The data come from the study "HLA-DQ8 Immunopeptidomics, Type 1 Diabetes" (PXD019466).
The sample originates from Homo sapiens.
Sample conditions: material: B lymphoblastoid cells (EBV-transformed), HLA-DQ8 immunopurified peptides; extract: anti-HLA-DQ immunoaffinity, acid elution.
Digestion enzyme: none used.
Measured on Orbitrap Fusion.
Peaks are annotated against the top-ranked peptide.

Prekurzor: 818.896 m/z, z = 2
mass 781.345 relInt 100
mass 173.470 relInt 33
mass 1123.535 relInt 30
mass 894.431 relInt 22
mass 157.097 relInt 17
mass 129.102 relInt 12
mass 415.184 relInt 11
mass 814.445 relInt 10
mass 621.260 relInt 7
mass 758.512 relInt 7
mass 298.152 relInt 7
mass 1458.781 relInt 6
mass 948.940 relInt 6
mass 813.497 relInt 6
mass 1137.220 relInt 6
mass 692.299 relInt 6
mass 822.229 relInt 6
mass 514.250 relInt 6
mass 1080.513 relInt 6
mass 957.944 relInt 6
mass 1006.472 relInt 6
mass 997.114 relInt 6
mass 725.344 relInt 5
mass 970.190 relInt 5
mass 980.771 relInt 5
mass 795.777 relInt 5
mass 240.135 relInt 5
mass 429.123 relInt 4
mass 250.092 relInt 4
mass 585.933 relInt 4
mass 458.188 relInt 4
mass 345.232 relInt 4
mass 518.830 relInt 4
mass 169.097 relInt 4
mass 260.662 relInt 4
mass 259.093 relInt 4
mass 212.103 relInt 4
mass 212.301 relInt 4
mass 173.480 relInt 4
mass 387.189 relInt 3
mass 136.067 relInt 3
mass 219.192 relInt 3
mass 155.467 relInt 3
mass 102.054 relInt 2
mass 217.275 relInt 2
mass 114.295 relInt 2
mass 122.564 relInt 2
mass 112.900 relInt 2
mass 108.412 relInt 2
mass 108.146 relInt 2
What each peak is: 102.05 Imm-E, 129.10 a2, 157.10 b2, 259.09 internal-EE, 298.15 y3, 387.19 a4, 415.18 b4, 514.25 b5, 621.26 internal-PQEEH, 692.30 internal-PQEEHA, 725.34 b7-18, 781.35 y7, 894.43 y8, 1123.54 y10
Peptide call: GVEEVTQIPQEEHAA
Estimated confidence: 0.90
Could also be: none
Matched intensity: 56%; Backbone bonds with an ion: 6 of 14; From protein: Disintegrin and metalloproteinase domain-containing protein 10 (ADAM10, O14672); Location: 189-203; Species: Homo sapiens; Neutral mass: 1635.777 Da; Order taken from the database: G1-V2, T6-Q7, P9-E12, H13-A15